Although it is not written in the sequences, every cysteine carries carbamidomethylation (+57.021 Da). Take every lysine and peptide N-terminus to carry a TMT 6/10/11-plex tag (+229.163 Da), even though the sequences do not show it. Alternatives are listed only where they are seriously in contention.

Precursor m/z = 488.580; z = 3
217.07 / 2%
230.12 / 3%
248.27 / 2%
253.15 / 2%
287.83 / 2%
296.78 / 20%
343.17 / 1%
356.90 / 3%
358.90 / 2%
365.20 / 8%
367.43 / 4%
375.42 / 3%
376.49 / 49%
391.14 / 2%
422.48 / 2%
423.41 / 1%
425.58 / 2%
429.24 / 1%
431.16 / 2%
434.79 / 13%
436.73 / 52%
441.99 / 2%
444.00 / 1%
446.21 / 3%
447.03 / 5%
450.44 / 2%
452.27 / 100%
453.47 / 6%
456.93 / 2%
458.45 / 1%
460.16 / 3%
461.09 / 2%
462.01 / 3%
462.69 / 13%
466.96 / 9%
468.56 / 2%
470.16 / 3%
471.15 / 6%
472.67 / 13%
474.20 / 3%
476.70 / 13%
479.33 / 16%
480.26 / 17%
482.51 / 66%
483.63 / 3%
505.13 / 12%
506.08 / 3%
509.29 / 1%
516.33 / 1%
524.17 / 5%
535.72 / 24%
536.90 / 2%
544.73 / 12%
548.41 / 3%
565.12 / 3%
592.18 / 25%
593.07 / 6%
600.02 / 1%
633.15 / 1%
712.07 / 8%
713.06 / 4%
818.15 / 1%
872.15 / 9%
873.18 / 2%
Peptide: GYDFCSEK
Probability correct: 0.98
Could also be: none in contention
PTMs: only the fixed ones; Chemical formula: C59[13C]8H100N12[15N]2O20S; Share of listed intensity explained: 54%; Backbone bonds with an ion: 5 of 7; Protein's organism: Mus musculus; Residues the ladder does not order: G1-D3
Interpreted peaks:
217.07 / 2% ?
230.12 / 3% ?
248.27 / 2% ?
253.15 / 2% ?
287.83 / 2% ?
296.78 / 20% y3++
343.17 / 1% ?
356.90 / 3% ?
358.90 / 2% ?
365.20 / 8% ?
367.43 / 4% ?
375.42 / 3% ?
376.49 / 49% y4++
391.14 / 2% ?
422.48 / 2% ?
423.41 / 1% ?
425.58 / 2% ?
429.24 / 1% ?
431.16 / 2% ?
434.79 / 13% ?
436.73 / 52% b5++
441.99 / 2% ?
444.00 / 1% ?
446.21 / 3% ?
447.03 / 5% ?
450.44 / 2% ?
452.27 / 100% ?
453.47 / 6% ?
456.93 / 2% ?
458.45 / 1% ?
460.16 / 3% ?
461.09 / 2% ?
462.01 / 3% ?
462.69 / 13% ?
466.96 / 9% ?
468.56 / 2% ?
470.16 / 3% ?
471.15 / 6% b6-H2O++
472.67 / 13% ?
474.20 / 3% ?
476.70 / 13% ?
479.33 / 16% ?
480.26 / 17% b6++
482.51 / 66% parent-H2O+++
483.63 / 3% ?
505.13 / 12% y2
506.08 / 3% y2 13C
509.29 / 1% ?
516.33 / 1% ?
524.17 / 5% ?
535.72 / 24% b7-H2O++
536.90 / 2% ?
544.73 / 12% b7++
548.41 / 3% ?
565.12 / 3% b3
592.18 / 25% y3
593.07 / 6% y3 13C
600.02 / 1% ?
633.15 / 1% ?
712.07 / 8% b4
713.06 / 4% b4 13C
818.15 / 1% ?
872.15 / 9% b5
873.18 / 2% b5 13C

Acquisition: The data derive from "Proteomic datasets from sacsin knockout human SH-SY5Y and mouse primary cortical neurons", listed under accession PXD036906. The analysed material came from Mus musculus. The digestion used trypsin. Fragmentation by CID. Expect fragment mass errors of up to 0.5 m/z.